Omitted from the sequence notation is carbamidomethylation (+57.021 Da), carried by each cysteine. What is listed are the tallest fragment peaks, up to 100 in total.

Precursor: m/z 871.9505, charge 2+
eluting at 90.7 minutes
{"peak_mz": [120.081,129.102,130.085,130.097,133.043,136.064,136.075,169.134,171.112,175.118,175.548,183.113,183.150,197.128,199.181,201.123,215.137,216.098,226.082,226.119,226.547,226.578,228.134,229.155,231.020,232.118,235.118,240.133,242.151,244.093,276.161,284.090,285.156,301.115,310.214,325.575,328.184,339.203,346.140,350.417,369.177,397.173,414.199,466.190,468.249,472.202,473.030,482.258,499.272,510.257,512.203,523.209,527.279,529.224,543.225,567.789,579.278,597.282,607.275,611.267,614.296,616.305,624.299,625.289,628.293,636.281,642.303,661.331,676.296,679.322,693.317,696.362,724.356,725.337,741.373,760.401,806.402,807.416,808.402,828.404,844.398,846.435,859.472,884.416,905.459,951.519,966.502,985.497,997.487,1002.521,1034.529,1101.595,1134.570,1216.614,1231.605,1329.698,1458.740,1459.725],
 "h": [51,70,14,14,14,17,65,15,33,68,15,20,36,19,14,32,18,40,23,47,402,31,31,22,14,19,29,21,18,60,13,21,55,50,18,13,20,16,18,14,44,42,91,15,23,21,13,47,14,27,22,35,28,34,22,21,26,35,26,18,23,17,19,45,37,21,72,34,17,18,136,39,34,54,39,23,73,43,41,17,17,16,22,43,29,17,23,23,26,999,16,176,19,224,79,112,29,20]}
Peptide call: LGNELDVPVIGLGCMR 0.99
Precursor error: +0.5 ppm
Explained intensity: 57%
Bonds covered: 12 of 15
From protein: Oxidoreductase (Ferpe_1732, H9UE42)
Location: 6-21
Species: Fervidobacterium pennivorans
Fragment assignments: y1 (175.118); y3 (466.190); y4 (523.209); y6 (693.317); y7 (806.402); y8 (905.459); y9 (1002.521); y10 (1101.595); y11 (1216.614); y12 (1329.698); y13 (1458.740); b2 (171.112); b3 (285.156); b4 (414.199); b5 (527.279); b6 (642.303); b7 (741.373); y6-NH3 (676.296); y9-NH3 (985.497); b4-NH3 (397.173); b5-NH3 (510.257); b6-H2O (624.299); b6-NH3 (625.289); b7-NH3 (724.356); int(VP-CO) (169.134); int(VP) (197.128); int(NE-CO) (216.098); int(NE-H2O) (226.082); int(GLG) (228.134); int(NE) (244.093); int(GNE) (301.115); int(PVI) (310.214); int(LDV) (328.184); int(NELD) (472.202); imm(C(cam)) (133.043)

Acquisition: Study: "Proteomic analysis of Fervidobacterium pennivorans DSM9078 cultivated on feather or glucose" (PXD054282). The sample comes from Fervidobacterium pennivorans DSM 9078. Proteolysis was carried out with trypsin. Instrument used: Orbitrap Exploris 480.